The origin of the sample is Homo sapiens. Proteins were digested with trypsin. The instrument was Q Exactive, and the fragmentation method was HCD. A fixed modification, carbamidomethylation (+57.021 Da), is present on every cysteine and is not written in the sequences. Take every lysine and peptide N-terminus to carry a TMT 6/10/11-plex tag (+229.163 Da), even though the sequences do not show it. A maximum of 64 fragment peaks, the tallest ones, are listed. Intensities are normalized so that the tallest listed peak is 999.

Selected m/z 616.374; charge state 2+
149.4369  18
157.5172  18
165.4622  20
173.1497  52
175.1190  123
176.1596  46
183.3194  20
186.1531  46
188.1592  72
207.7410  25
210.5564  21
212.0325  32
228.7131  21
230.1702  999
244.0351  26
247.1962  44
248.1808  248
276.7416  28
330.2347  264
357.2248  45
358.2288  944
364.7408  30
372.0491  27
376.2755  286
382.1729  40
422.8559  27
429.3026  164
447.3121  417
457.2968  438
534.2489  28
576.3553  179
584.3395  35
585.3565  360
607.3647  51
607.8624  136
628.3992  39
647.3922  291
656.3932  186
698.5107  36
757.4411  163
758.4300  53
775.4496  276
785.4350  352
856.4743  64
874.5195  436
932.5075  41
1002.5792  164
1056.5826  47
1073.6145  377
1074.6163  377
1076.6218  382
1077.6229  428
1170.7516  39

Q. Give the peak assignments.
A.
  376.2755 y1 +K
  447.3121 y2 +A
  576.3553 y3 +E
  647.3922 y4 +A
  775.4496 y5 +Q
  874.5195 y6 +V
  358.2288 b1 +Q
  457.2968 b2 +V
  585.3565 b3 +Q
  656.3932 b4 +A
  785.4350 b5 +E
  856.4743 b6 +A
  757.4411 y5-18
  758.4300 y5-17
  330.2347 a1
  429.3026 a2
  628.3992 a4
  607.3647 parent-18^2
  607.8624 parent-17^2
  230.1702 cleaved tag

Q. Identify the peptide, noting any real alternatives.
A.
1. QVQAEAK 0.99

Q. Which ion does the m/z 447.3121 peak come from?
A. Identity of m/z 447.3121: y2 - the last 2 residues (AK), charge 1+.

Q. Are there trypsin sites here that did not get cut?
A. It has none.